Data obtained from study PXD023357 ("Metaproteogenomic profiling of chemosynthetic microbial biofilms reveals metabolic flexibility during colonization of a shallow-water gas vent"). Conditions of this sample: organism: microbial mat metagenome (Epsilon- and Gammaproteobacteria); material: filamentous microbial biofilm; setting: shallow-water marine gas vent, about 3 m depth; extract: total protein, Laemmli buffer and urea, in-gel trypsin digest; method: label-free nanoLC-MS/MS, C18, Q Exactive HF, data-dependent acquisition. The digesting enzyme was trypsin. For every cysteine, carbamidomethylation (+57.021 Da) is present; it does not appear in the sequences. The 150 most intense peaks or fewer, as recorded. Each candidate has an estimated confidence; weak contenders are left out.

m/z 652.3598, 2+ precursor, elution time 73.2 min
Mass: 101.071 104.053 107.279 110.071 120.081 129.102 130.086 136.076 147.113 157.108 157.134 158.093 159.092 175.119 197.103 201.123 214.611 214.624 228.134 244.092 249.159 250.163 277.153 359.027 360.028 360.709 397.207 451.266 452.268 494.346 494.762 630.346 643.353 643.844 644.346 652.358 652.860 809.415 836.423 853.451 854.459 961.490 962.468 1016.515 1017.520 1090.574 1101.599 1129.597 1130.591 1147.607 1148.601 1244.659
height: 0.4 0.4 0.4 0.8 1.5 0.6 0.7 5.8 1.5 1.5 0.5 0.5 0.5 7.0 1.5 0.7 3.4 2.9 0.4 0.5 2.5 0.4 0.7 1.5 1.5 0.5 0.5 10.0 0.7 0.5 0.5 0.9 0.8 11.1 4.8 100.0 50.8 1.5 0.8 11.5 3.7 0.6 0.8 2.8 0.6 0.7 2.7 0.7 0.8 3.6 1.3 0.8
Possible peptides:
* RGPAIAATDYIR (prob. 99%)
PTMs: none
Molecular formula: C57H94N18O17
Theoretical neutral mass: 1302.7044 Da
Matched intensity: 91%
Identified fragments: prec²⁺ (652.358), prec²⁺ isotope (652.860), b9 (853.451), prec-NH3²⁺ (643.844), y3 (451.266), y1 (175.119), immonium Y (136.076), prec-NH3²⁺ isotope (644.346), b9 isotope (854.459), y11 (1147.607), b10 (1016.515), a11 (1101.599), YI-CO internal (249.159), y7 (809.415), b2-NH3 (197.103), y1-H2O (157.108), y11 isotope (1148.601), b9-NH3 (836.423), prec-H2O²⁺ (643.353), y11-NH3 (1130.591), YI internal (277.153), b11 (1129.597), y3 isotope (452.268), b10 isotope (1017.520), b8-H2O²⁺ (360.709), y1-NH3 (158.093), YI-CO internal isotope (250.163)